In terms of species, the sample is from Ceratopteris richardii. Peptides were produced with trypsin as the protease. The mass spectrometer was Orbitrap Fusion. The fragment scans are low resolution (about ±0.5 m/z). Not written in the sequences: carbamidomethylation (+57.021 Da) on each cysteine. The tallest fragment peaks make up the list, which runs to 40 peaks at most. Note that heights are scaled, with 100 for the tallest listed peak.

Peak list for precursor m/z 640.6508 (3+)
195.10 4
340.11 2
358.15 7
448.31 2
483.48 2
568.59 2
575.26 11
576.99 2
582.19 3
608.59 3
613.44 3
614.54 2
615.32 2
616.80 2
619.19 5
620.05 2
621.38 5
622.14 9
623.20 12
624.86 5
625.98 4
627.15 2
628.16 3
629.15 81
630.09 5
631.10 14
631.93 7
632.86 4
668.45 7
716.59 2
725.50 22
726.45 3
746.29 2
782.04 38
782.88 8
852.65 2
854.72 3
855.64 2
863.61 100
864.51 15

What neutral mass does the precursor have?
M = (m/z − 1.00728) × 3 = 1918.931 Da.

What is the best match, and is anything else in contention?
GHYLNATAGTTEEMLRR (99%)

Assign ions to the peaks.
y4 = 575.26, y10++ = 582.19, y12++ = 668.45, y13++ = 725.50, y14++ = 782.04, y15++ = 863.61, y16+++ = 622.14, b2 = 195.10, b3 = 358.15

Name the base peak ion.
m/z 863.61 is identified as y15++, representing the last 15 residues (YLNATAGTTEEMLRR), charge 2+.

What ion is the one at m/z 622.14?
The ion y16+++ accounts for m/z 622.14: the last 16 residues (HYLNATAGTTEEMLRR), charge 3+.